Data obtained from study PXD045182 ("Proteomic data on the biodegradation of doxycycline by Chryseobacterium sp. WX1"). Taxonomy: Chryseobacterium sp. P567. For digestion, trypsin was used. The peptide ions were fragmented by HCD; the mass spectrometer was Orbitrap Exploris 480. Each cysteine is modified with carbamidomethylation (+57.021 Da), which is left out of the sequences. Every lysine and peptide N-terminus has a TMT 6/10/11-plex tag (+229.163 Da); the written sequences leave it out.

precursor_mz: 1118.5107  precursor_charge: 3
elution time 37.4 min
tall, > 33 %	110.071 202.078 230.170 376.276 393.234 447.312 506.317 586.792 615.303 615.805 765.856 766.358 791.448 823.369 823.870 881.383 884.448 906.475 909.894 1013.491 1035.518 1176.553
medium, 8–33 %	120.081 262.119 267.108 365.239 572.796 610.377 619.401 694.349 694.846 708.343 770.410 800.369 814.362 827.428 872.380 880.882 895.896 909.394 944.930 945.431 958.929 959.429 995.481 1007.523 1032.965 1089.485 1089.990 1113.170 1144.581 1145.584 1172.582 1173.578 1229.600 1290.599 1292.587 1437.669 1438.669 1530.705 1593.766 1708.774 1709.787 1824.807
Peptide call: YLIGDDEHGWDN[+0.9840]N[+0.9840]GVFNYEGGCYAK
P(correct): 99%
Elemental formula: C144[13C]8H211N33[15N]2O49S; Theoretical neutral mass: 3352.5025 Da; Explained intensity: 87%; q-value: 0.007; Observed mass: 3352.510 Da; Stretches of unproven order: G4-D5
Fragment ions:
376.276 → y1
447.312 → y2
610.377 → y3
770.410 → y4
827.428 → y5
884.448 → y6
1013.491 → y7
1176.553 → y8
1290.599 → y9
1437.669 → y10
1593.766 → y12
1708.774 → y13
393.234 → b1
506.317 → b2
619.401 → b3
791.448 → b5
906.475 → b6
1035.518 → b7
1172.582 → b8
586.792 → b8++
1229.600 → b9
615.303 → b9++
708.343 → b10++
1530.705 → b11
765.856 → b11++
823.369 → b12++
880.882 → b13++
909.394 → b14++
958.929 → b15++
1089.485 → b17++
995.481 → y7-H2O
814.362 → b12-H2O++
365.239 → a1
1007.523 → a7
1144.581 → a8
262.119 → internal FN
267.108 → internal EH
110.071 → H immonium
120.081 → F immonium
230.170 → cleaved tag
615.805 → b9++ M+1
766.358 → b11++ M+1
823.870 → b12++ M+1
881.383 → b13++ M+1
909.894 → b14++ M+1
959.429 → b15++ M+1
1089.990 → b17++ M+1
1145.584 → a8 M+1
1173.578 → b8 M+1
1438.669 → y10 M+1
1709.787 → y13 M+1